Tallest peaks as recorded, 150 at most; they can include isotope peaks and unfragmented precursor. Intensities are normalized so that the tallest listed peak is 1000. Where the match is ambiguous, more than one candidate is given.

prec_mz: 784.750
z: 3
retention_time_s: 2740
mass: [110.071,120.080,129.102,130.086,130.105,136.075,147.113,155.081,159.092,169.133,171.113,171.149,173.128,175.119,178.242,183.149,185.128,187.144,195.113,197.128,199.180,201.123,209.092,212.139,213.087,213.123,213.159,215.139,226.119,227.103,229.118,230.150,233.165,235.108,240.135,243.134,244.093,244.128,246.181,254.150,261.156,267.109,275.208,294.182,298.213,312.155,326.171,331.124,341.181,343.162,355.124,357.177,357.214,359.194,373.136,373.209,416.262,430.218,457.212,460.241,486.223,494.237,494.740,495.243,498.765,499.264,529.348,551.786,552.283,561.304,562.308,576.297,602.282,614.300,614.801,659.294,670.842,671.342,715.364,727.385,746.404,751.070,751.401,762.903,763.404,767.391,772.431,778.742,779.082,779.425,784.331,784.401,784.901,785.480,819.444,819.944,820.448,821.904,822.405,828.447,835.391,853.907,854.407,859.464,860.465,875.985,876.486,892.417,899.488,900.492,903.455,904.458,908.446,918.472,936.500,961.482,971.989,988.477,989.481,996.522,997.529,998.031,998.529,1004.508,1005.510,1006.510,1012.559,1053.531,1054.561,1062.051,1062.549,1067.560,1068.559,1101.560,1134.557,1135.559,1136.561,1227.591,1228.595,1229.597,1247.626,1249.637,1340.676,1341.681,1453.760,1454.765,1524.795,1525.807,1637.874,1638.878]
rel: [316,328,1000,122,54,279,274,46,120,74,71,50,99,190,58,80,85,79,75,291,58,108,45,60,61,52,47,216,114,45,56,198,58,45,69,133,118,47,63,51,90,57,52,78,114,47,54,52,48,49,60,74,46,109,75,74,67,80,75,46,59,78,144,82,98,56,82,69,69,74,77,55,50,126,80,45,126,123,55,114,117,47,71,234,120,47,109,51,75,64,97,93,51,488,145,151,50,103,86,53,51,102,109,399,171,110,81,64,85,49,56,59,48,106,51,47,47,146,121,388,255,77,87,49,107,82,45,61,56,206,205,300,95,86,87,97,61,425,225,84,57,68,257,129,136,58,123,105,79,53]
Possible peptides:
  TKENELLALLC[Carbamidomethyl]AHSNEILQR (confidence 99%)
Bonds covered: 16 of 19 | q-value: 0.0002
Matched peaks: y10 = 1227.591; y7 = 859.464; y8 = 996.522; Imm-H = 110.071; y9 = 1067.560; y11 = 1340.676; y8 13C = 997.529; y13++ = 762.903; y10 13C = 1228.595; internal EL-CO = 215.139; y18++ = 1062.051; y18++ 13C = 1062.549; b2 = 230.150; y1 = 175.119; y7 13C = 860.465; y14++ 13C = 819.944; y14++ = 819.444; y12 = 1453.760; internal EL = 243.134; y11 13C = 1341.681; y10++ = 614.300; y11++ = 670.842; y13 = 1524.795; y11++ 13C = 671.342; y13++ 13C = 763.404; internal EN = 244.093; internal LLA = 298.213; y12++ = 727.385; y15++ = 875.985; b3 = 359.194; y6 = 772.431; y13 13C = 1525.807; y8++ = 498.765; y9 13C = 1068.559; y8 13C2 = 998.529; b8 = 899.488; internal LA = 185.128; y10 13C2 = 1229.597; y4 = 529.348; y15++ 13C = 876.486; y10++ 13C = 614.801; y14 = 1637.874; internal ENE = 373.136; parent-H2O+++ 13C = 779.082; internal NEL = 357.177; y19+++ 13C = 751.401; y3 = 416.262; y18-NH3++ = 1053.531; b2-H2O = 212.139; internal ENE-H2O = 355.124; internal ENEL = 486.223; y12 13C = 1454.765; y8++ 13C = 499.264; b16-H2O++ = 903.455; b6 = 715.364; y14 13C = 1638.878; b7 = 828.447; internal SNE = 331.124; b2-NH3 = 213.123; parent-H2O+++ = 778.742; y14++ 13C2 = 820.448; b5 = 602.282; b8 13C = 900.492; b3-H2O = 341.181; y19+++ = 751.070

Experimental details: Organism of origin: Prevotella intermedia ATCC 25611 = DSM 20706. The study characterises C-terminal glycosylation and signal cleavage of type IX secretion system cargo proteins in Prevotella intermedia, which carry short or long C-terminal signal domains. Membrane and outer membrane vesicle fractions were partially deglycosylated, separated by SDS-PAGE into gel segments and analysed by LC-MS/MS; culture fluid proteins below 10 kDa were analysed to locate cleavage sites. Cleavage enzyme: trypsin. These spectra were measured on Orbitrap Fusion Lumos.